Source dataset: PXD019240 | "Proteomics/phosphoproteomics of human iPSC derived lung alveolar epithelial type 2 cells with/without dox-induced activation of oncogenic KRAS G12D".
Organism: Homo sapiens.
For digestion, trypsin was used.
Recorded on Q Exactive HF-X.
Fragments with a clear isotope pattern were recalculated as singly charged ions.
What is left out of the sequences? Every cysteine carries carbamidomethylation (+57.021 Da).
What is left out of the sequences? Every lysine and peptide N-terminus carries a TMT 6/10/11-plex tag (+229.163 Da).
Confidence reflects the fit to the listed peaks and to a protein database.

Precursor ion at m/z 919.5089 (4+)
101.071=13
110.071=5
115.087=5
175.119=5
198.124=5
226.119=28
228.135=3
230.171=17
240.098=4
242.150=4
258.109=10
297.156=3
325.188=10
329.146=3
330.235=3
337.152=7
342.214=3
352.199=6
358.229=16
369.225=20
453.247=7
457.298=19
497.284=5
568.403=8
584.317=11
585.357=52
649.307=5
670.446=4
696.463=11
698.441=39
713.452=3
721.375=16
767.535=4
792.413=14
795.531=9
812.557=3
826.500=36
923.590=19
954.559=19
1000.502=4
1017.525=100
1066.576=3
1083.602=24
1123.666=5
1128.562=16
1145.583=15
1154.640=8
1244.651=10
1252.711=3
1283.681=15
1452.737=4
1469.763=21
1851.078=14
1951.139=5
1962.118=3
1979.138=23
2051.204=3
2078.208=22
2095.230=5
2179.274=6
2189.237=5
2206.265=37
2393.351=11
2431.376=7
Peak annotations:
175.119  y1
369.225  y3
497.284  y4
584.317  y5
721.375  y6
792.413  y7
1017.525  y9
1145.583  y10
1244.651  y11
1469.763  y13
358.229  b1
457.298  b2
585.357  b3
698.441  b4
826.500  b5
954.559  b6
1083.602  b7
1154.640  b8
1283.681  b9
1851.078  b12
1979.138  b13
2078.208  b14
2206.265  b15
2431.376  b17
352.199  y3-NH3
1000.502  y9-NH3
1128.562  y10-NH3
1452.737  y13-NH3
1066.576  b7-NH3
1962.118  b13-NH3
2189.237  b15-NH3
330.235  a1
670.446  a4
1951.139  a13
198.124  int(QP-CO)
226.119  int(QP)
228.135  int(VQ)
240.098  int(QE-H2O)
242.150  int(QL)
258.109  int(QE)
297.156  int(PQA)
325.188  int(VQP)
329.146  int(QEA)
453.247  int(QVQP)
568.403  int(PLK)
649.307  int(PQAHSQ)
696.463  int(PLKQ)
713.452  int(KQVQ)
795.531  int(PLKQV)
923.590  int(PLKQVQ)
101.071  Q immonium
110.071  H immonium
230.171  whole tag
Best candidate: QVQLQQEAEPLKQVQPQVQPQAHSQPPR
Confidence: 99%
Other candidates: -
Modified residues: only the fixed ones; Formula: C155[13C]8H266N46[15N]2O48; Theoretical neutral mass: 3674.0058 Da; Mass error: +0.2 ppm; Intensity explained: 93%; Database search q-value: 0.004; Stretches of unproven order: P10-K12, P16-Q17, P20-Q21